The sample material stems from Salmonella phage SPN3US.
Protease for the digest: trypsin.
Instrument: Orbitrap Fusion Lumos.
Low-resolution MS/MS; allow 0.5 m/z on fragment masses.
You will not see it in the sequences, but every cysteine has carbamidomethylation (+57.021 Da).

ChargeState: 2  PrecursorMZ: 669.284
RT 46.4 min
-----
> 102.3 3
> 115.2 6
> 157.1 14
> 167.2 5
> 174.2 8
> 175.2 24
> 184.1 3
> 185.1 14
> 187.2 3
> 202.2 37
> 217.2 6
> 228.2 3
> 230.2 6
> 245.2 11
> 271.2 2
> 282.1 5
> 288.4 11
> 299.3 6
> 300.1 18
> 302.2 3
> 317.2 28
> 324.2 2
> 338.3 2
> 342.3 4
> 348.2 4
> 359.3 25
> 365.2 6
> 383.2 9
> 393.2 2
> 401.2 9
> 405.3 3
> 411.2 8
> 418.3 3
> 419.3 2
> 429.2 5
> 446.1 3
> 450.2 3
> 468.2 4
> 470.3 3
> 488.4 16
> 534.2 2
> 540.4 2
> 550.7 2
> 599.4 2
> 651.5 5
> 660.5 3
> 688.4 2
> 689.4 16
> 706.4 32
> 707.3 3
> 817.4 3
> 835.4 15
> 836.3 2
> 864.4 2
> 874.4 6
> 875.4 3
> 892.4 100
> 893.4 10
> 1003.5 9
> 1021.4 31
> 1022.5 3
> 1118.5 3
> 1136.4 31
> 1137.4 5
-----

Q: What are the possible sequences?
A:
- SNDEGEW[+31.9898]EALR: high

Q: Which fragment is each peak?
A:
y1: 175.2
y2: 288.4
y3: 359.3
y4: 488.4
y5: 706.4
y6: 835.4
y7: 892.4
y8: 1021.4
y9: 1136.4
b2: 202.2
b3: 317.2
b4: 446.1
y1-H2O: 157.1
y2-NH3: 271.2
y3-NH3: 342.3
y4-H2O: 470.3
y5-H2O: 688.4
y5-NH3: 689.4
y6-H2O: 817.4
y7-H2O: 874.4
y8-H2O: 1003.5
y9-H2O: 1118.5
b2-H2O: 184.1
b2-NH3: 185.1
b3-H2O: 299.3
b3-NH3: 300.1
b4-NH3: 429.2
a2: 174.2
prec-H2O^2+: 660.5
y5 M+1: 707.3
y6 M+1: 836.3
y7 M+1: 893.4
y9 M+1: 1137.4

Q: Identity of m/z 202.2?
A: The peak at m/z 202.2 is b2: the first 2 residues (SN), charge 1+.

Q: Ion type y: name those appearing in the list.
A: y1, y2, y3, y4, y5, y6, y7, y8 and y9.